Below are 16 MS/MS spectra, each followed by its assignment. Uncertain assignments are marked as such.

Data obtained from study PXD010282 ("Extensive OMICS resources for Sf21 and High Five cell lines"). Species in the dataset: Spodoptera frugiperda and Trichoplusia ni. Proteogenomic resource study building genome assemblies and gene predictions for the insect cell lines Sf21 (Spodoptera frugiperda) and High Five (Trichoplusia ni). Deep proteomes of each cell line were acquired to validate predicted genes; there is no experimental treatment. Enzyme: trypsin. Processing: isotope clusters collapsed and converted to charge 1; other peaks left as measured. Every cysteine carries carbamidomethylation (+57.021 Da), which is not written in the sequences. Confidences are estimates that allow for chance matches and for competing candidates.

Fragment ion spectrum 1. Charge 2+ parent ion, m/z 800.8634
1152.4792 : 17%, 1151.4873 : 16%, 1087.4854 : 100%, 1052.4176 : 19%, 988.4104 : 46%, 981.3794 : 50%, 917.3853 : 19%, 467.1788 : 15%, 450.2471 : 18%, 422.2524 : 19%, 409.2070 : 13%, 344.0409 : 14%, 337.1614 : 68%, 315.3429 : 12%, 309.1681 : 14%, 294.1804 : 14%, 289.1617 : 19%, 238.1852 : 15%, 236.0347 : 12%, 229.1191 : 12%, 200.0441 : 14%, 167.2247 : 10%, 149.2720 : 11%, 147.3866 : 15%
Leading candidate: AGAHIVAPSDMM[Oxidation]DNR (45%) or AGAHIVAPSDM[Oxidation]MDNR (45%)
Positional isomers that this scan does not fully resolve.
Annotated peaks, taking the likeliest candidate:
y2+	289.1617
a4+	309.1681
b4+	337.1614
a5+	422.2524
b5+	450.2471
y8-CH4SO+	917.3853
y8+	981.3794
y9+	1052.4176
y10-CH4SO+	1087.4854
y10+	1151.4873

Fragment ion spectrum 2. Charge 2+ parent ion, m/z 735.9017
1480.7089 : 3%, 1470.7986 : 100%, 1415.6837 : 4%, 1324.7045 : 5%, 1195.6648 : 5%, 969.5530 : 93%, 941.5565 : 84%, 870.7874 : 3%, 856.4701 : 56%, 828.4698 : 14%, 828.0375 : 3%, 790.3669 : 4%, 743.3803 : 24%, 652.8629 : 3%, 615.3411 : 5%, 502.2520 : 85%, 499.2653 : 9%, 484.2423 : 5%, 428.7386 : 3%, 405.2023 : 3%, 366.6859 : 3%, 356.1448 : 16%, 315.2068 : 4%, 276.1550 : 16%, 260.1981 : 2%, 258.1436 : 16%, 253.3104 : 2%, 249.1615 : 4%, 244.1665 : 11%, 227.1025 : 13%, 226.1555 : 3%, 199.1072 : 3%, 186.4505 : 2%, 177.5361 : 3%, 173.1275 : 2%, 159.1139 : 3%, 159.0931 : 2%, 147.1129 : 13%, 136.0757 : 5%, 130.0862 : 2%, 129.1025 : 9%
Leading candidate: NREVPFIIPEEK (98%)
Annotated peaks:
y1-H2O+	129.1025
y1-NH3+	130.0862
y1+	147.1129
PE-CO internal	199.1072
PE internal	227.1025
y2-H2O+	258.1436
y2+	276.1550
PEE internal	356.1448
y3+	405.2023
b7++	428.7386
y4-H2O+	484.2423
b4+	499.2653
y4+	502.2520
y5+	615.3411
b6+	743.3803
a7+	828.4698
b7+	856.4701
a8+	941.5565
b8+	969.5530
b10+	1195.6648
b11+	1324.7045
p+	1470.7986

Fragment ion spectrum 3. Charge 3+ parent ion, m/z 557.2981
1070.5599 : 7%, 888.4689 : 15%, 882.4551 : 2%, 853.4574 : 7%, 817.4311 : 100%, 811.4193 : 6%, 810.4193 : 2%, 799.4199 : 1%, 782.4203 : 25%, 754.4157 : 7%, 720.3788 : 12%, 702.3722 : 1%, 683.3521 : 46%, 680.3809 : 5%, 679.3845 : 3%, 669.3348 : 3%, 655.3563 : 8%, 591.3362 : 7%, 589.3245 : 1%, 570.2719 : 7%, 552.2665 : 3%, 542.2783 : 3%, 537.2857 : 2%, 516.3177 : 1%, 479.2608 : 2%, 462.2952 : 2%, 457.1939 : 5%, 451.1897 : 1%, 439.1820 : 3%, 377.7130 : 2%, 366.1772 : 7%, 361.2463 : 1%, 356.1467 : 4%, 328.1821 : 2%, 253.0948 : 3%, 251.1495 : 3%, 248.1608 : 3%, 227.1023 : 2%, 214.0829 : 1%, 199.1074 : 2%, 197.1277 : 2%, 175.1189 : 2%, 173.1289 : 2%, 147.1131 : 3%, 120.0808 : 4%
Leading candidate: LHDIGFVAPEETITK (99%)
Annotated peaks:
immonium F	120.0808
y1+	147.1131
PE-CO internal	199.1074
PE internal	227.1023
y2+	248.1608
b2+	251.1495
HD internal	253.0948
PEE internal	356.1467
y3+	361.2463
b3+	366.1772
PEET internal	457.1939
y4+	462.2952
b4+	479.2608
y5+	591.3362
a6+	655.3563
b6+	683.3521
y6-H2O+	702.3722
y6+	720.3788
b7+	782.4203
y7-H2O+	799.4199
y7+	817.4311
b8+	853.4574
y8+	888.4689

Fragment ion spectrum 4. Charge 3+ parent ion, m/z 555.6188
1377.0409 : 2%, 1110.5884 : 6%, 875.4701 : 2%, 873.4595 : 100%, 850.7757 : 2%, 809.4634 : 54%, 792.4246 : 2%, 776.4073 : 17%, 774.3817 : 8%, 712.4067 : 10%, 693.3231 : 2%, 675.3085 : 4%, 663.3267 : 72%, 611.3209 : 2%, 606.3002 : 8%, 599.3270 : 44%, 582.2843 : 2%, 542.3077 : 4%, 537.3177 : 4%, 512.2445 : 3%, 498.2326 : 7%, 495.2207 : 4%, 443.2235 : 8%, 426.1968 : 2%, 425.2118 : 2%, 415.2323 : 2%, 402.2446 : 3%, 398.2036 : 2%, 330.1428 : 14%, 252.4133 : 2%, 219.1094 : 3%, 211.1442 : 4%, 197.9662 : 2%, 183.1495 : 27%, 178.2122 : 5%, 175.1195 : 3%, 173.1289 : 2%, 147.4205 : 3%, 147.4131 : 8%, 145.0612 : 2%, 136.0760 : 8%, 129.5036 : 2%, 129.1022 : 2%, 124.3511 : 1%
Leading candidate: SGGQIYSVPIGGM[Oxidation]VQR (99%)
Annotated peaks:
immonium Y	136.0760
b2+	145.0612
y1+	175.1195
PI-CO internal	183.1495
PI internal	211.1442
b4+	330.1428
y3+	402.2446
a5+	415.2323
b5-H2O+	425.2118
b5-NH3+	426.1968
b5+	443.2235
y5-CH4SO+	542.3077
y6-CH4SO+	599.3270
b6+	606.3002
y6+	663.3267
b7-H2O+	675.3085
b7+	693.3231
b8-H2O+	774.3817
y7+	776.4073
y8-CH4SO+	809.4634
y8+	873.4595

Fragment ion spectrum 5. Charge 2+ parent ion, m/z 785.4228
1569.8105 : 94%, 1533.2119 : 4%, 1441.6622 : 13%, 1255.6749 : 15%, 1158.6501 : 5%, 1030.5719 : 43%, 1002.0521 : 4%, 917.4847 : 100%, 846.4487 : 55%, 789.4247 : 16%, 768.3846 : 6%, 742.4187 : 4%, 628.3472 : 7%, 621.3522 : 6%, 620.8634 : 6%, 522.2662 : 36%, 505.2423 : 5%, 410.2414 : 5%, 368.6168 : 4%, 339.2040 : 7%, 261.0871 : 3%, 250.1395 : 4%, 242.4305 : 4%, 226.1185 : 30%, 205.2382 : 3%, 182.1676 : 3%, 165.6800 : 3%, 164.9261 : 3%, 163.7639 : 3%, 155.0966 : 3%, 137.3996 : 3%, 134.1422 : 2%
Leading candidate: LSNPQIAGPAVPYSR (90%)
Annotated peaks:
PQ internal	226.1185
PQI internal	339.2040
PQIA internal	410.2414
y4-NH3+	505.2423
y4+	522.2662
y12++	628.3472
y7+	789.4247
y8+	846.4487
y9+	917.4847
y10+	1030.5719
y12+	1255.6749

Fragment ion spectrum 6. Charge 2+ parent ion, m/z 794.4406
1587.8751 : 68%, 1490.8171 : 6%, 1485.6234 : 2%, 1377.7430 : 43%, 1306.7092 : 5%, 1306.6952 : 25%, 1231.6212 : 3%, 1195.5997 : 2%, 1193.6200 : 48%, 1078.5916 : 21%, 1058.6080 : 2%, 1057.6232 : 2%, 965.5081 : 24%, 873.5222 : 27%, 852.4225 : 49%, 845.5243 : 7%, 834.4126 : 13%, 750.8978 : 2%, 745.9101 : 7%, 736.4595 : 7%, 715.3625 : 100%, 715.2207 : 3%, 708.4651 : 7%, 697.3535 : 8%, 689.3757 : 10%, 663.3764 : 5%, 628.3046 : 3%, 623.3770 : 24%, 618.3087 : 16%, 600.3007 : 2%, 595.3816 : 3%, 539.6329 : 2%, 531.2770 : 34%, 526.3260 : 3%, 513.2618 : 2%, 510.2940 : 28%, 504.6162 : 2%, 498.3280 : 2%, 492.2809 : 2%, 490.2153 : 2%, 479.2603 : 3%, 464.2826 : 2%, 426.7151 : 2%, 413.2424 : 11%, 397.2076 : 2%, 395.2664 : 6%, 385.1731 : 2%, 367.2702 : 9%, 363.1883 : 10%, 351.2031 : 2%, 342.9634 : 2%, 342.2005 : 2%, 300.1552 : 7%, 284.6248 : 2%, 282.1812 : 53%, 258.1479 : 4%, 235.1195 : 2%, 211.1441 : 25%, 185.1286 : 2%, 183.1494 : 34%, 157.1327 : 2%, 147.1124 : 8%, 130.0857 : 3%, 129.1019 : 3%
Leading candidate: PLAIDLLHPSPASEK (99%)
Annotated peaks:
y1-H2O+	129.1019
y1-NH3+	130.0857
y1+	147.1124
LA-CO internal	157.1327
a2+	183.1494
LA internal	185.1286
b2+	211.1441
HP internal	235.1195
y2-H2O+	258.1479
b3+	282.1812
AID internal	300.1552
IDL internal	342.2005
y3+	363.1883
a4+	367.2702
PASE internal	385.1731
b4+	395.2664
LAID internal	413.2424
y8++	426.7151
DLLH internal	479.2603
b5-H2O+	492.2809
b5+	510.2940
y5-H2O+	513.2618
y5+	531.2770
a6+	595.3816
y6-H2O+	600.3007
y6+	618.3087
b6+	623.3770
y13++	689.3757
y7-H2O+	697.3535
a7+	708.4651
y7+	715.3625
b7+	736.4595
y14++	745.9101
y8-H2O+	834.4126
a8+	845.5243
y8+	852.4225
b8+	873.5222
y9+	965.5081
y10+	1078.5916
y11+	1193.6200
y12+	1306.6952
y13+	1377.7430
y14+	1490.8171
p+	1587.8751

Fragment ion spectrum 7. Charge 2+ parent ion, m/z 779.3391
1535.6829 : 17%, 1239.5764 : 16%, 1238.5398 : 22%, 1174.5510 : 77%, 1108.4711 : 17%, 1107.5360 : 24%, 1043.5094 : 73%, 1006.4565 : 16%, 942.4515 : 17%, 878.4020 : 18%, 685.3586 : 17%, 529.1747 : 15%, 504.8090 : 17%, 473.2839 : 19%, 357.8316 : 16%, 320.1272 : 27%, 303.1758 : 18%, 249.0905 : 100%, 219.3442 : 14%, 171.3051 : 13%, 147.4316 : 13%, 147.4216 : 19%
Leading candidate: M[Oxidation]TAMTQEEM[Oxidation]VAGAR (90%)
Annotated peaks:
b2+	249.0905
y3+	303.1758
b3+	320.1272
y5+	473.2839
y7-CH4SO+	685.3586
y8+	878.4020
y9+	1006.4565
y10-CH4SO+	1043.5094
y11-CH4SO+	1174.5510
y11+	1238.5398

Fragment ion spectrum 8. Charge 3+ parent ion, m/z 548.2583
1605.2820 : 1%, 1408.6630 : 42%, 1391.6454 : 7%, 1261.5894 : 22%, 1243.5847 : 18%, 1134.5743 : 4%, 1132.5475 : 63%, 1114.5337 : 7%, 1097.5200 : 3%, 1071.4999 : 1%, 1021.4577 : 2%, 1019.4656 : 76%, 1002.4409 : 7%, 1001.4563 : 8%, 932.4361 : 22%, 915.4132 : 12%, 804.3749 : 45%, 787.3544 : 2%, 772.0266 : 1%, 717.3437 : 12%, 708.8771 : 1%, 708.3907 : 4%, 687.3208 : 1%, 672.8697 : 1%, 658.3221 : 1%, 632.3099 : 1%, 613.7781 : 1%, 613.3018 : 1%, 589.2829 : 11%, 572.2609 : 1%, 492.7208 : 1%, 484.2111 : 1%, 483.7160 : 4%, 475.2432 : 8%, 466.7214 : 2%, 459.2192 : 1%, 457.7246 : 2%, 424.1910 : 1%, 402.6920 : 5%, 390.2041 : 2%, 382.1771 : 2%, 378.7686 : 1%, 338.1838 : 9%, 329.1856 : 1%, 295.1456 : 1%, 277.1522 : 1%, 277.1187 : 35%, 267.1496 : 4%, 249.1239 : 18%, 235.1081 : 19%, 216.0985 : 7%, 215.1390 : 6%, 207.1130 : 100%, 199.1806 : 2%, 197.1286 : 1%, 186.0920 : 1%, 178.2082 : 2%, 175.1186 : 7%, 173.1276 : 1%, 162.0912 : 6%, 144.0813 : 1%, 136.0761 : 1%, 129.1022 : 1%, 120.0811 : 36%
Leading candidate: SFFELSQSQNHYR (99%)
Annotated peaks:
immonium F	120.0811
immonium Y	136.0761
y1+	175.1186
a2+	207.1130
SQ internal	216.0985
b2+	235.1081
FE-CO internal	249.1239
FE internal	277.1187
y4++	295.1456
y2+	338.1838
b3+	382.1771
FEL internal	390.2041
y6++	402.6920
y7++	466.7214
y3+	475.2432
y4-NH3+	572.2609
y4+	589.2829
y5+	717.3437
y6-NH3+	787.3544
y6+	804.3749
y7-NH3+	915.4132
y7+	932.4361
y8-H2O+	1001.4563
y8-NH3+	1002.4409
y8+	1019.4656
y9-H2O+	1114.5337
y9+	1132.5475
y10-H2O+	1243.5847
y10+	1261.5894
y11-NH3+	1391.6454
y11+	1408.6630

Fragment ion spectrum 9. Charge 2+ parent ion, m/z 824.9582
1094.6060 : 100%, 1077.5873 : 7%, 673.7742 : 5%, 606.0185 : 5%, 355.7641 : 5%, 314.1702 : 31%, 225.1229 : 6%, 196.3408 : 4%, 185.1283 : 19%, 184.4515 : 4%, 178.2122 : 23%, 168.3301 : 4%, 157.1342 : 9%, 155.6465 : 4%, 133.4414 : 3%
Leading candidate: AIELQPILNELMHK (60%)
Annotated peaks:
a2+	157.1342
b2+	185.1283
b3+	314.1702
y9-NH3+	1077.5873
y9+	1094.6060

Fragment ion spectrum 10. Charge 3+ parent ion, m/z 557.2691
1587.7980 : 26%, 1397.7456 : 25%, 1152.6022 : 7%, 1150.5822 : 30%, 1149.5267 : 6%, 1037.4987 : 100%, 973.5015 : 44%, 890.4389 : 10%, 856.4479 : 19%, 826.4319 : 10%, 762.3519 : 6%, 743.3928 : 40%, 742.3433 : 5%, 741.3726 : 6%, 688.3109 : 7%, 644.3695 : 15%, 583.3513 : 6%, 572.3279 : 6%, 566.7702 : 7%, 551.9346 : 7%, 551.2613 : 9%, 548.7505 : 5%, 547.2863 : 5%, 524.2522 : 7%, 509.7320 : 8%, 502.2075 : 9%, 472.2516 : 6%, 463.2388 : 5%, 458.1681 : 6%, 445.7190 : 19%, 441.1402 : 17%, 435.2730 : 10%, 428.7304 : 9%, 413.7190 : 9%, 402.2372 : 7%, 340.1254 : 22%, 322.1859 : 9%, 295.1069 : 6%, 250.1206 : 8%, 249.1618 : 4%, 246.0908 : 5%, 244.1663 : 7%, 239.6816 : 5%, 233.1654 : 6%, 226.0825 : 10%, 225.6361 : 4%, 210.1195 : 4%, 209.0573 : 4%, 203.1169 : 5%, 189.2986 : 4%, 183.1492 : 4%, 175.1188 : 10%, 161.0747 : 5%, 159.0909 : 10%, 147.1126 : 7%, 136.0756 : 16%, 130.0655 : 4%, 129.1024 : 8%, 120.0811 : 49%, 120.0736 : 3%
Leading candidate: QNNYLFM[Oxidation]GNHIFR (99%)
Annotated peaks:
immonium F	120.0811
immonium Y	136.0756
y1+	175.1188
b2-NH3+	226.0825
y2+	322.1859
b3-NH3+	340.1254
y7-CH4SO++	413.7190
y3+	435.2730
y7++	445.7190
b4-H2O+	502.2075
p-H2O+++	551.2613
y4+	572.3279
y6+	743.3928
b6-H2O+	762.3519
y7-CH4SO+	826.4319
y7+	890.4389
y8-CH4SO+	973.5015
y8+	1037.4987
y9+	1150.5822

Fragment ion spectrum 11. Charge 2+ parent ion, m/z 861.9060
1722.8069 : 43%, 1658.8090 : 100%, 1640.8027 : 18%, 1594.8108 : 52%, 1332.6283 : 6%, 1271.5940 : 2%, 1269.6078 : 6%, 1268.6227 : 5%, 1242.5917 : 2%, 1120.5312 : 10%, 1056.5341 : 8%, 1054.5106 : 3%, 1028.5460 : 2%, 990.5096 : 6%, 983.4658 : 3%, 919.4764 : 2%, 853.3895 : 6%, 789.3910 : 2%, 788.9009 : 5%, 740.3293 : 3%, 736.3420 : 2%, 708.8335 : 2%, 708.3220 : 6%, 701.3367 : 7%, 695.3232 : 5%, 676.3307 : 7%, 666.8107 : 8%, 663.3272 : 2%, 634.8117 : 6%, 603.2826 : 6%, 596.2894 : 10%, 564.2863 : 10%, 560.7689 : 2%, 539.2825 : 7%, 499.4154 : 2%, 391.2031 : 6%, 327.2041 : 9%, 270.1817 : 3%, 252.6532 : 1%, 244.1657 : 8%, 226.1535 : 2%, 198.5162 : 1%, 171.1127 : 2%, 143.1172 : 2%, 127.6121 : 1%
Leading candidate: GLVM[Oxidation]DHGTRHPDM[Oxidation]PK (99%)
Annotated peaks:
a2+	143.1172
b2+	171.1127
y2-H2O+	226.1535
y2+	244.1657
b3+	270.1817
y3-CH4SO+	327.2041
y3+	391.2031
y5-CH4SO+	539.2825
b10++	560.7689
y10-CH4SO++	564.2863
y10++	596.2894
y5+	603.2826
b12++	666.8107
b7-H2O+	708.3220
p-NH3++	853.3895
b9-CH4SO+	919.4764
b9+	983.4658
y9-CH4SO+	990.5096
y9+	1054.5106
b10-CH4SO+	1056.5341
b10+	1120.5312
y11-CH4SO+	1242.5917
p+	1722.8069

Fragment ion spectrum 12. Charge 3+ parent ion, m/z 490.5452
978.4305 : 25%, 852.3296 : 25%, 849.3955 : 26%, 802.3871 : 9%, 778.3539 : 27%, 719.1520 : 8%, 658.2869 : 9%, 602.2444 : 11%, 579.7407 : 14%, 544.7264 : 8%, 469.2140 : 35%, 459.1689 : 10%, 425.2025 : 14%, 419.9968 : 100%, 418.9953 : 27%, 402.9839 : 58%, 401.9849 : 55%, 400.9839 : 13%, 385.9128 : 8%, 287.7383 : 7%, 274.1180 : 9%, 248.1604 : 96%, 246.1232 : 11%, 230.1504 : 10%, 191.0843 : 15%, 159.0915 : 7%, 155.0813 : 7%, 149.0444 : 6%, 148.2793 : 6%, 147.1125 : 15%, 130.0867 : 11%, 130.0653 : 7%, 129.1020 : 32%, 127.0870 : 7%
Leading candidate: M[Oxidation]ASWEAGDKDDTK (90%)
Annotated peaks:
y1-H2O+	129.1020
y1-NH3+	130.0867
y1+	147.1125
b2-CH4SO+	155.0813
immonium W	159.0915
a2+	191.0843
y2-H2O+	230.1504
y2+	248.1604
y8++	425.2025
p-CH4SO+++	469.2140
y7+	778.3539
y8+	849.3955
y9+	978.4305

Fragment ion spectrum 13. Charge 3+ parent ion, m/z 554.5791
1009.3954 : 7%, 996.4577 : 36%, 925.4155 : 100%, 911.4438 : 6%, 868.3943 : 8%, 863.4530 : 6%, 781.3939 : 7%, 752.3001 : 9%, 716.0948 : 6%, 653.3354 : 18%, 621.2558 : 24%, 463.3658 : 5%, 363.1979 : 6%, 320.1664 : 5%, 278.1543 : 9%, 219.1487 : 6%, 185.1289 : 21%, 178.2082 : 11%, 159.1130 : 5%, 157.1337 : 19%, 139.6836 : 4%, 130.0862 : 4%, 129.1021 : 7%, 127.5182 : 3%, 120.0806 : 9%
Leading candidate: KM[Oxidation]ESEMEQVFEMK (90%)
Annotated peaks:
immonium F	120.0806
y1-H2O+	129.1021
y1-NH3+	130.0862
y2+	278.1543
b5+	621.2558
y5+	653.3354
b6+	752.3001
y6+	781.3939
b8+	1009.3954

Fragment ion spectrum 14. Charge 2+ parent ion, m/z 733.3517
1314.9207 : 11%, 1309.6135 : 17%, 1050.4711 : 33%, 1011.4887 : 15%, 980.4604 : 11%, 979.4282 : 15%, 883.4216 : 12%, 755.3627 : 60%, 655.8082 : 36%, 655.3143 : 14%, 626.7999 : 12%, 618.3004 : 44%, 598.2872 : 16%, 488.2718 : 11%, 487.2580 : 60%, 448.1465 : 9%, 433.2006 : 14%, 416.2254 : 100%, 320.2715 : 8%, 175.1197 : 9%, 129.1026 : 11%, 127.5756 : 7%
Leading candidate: GVGGPSQQHMAPGSR (99%)
Annotated peaks:
a2+	129.1026
y1+	175.1197
y4+	416.2254
y8-H2O++	433.2006
y5+	487.2580
y11++	598.2872
y6+	618.3004
y12++	626.7999
y13++	655.3143
y7+	755.3627
y8+	883.4216
b10+	979.4282
y9+	1011.4887
b11+	1050.4711
y13+	1309.6135

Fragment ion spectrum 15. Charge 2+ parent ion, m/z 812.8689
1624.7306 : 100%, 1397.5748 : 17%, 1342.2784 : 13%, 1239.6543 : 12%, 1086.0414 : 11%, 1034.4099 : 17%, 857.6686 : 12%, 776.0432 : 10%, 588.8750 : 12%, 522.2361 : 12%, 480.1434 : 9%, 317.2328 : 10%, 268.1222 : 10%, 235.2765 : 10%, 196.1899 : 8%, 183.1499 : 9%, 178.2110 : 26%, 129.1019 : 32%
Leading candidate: KVEAVM[Oxidation]ENADMSER (55%)
Annotated peaks:
y4+	522.2361
y12+	1397.5748
p+	1624.7306

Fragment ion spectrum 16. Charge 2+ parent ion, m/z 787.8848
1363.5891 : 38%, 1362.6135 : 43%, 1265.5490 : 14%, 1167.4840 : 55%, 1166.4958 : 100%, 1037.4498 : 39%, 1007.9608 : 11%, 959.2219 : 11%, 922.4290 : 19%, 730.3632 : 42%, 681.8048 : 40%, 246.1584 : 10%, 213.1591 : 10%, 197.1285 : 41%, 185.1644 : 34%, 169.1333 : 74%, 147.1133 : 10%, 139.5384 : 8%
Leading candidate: VLPVEDGDTEEIMK (90%)
Annotated peaks:
y1+	147.1133
PV-CO internal	169.1333
a2+	185.1644
PV internal	197.1285
b2+	213.1591
y12++	681.8048
y8+	922.4290
y9+	1037.4498
y10+	1166.4958
y11+	1265.5490
y12+	1362.6135